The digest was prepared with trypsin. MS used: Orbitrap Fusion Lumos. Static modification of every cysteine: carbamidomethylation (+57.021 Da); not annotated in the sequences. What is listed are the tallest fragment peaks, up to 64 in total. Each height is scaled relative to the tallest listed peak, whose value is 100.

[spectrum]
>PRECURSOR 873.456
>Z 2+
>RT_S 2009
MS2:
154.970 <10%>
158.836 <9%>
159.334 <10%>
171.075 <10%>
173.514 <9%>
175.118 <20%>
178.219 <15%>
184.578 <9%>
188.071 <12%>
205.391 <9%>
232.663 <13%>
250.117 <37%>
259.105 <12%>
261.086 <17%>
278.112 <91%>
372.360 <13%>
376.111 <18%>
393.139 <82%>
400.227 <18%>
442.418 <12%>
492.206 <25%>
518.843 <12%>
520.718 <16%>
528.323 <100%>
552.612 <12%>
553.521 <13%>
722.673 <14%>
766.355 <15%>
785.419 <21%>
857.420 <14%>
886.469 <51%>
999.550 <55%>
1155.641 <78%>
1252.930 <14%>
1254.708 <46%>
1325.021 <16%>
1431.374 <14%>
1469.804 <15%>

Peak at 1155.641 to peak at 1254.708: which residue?
It works out to 99.067, which fits valine (V) (residue mass 99.068).

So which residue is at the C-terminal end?
Arginine [R].

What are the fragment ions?
528.32 y5 | 278.11 b2 | 393.14 b3 | 1155.64 y12 | 999.55 y10 | 886.47 y9 | 1254.71 y13 | 250.12 a2 | 492.21 b4 | 785.42 y8 | 175.12 y1 | 376.11 b3-NH3 | 400.23 y4 | 261.09 b2-NH3

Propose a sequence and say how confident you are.
NYDVVGVITAADKPAGR - 99%

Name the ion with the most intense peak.
m/z 528.323 corresponds to y5, i.e. the last 5 residues (KPAGR), charge 1+.

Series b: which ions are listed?
b2, b3 and b4.